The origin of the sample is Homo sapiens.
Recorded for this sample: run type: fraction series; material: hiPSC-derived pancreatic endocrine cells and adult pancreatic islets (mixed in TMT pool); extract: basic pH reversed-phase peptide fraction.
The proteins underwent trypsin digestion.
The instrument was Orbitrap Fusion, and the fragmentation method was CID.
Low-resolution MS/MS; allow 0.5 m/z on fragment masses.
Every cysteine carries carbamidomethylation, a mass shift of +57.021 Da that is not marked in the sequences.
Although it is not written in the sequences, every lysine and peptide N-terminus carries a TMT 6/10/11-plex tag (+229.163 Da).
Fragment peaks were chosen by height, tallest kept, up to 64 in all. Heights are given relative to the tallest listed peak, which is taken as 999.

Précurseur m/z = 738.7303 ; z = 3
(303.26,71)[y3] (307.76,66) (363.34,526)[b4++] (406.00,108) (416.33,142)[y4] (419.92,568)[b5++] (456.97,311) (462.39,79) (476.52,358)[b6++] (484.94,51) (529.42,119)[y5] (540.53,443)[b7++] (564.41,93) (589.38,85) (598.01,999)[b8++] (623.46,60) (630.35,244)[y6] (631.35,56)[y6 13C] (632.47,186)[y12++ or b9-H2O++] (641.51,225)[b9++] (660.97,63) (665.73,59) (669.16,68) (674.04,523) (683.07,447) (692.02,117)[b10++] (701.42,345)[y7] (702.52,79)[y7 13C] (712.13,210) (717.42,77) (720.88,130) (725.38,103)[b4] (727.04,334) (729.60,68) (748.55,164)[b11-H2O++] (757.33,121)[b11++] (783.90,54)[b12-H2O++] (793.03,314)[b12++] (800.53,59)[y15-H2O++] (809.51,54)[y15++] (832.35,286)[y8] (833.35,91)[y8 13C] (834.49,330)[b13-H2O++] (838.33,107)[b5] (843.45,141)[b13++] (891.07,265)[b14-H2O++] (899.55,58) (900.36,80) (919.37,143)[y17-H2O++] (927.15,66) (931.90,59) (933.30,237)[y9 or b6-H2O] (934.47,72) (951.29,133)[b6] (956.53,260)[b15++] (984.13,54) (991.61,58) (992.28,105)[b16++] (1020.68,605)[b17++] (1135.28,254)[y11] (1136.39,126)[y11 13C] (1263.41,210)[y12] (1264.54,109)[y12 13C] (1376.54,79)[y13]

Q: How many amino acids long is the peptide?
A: It has 18 residues.

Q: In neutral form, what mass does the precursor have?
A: It is 2213.169 Da, since (m/z − 1.00728) × 3 gives that value.

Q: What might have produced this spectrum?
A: ETHQLLQDSTMATLLAGR, firm, 99%

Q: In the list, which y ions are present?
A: y3, y4, y5, y6, y7, y8, y11, y12, y13 and y15.

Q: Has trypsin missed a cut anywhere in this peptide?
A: None present.

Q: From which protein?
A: Laminin subunit alpha-1 (LAMA1, P25391), residues 2052 to 2069.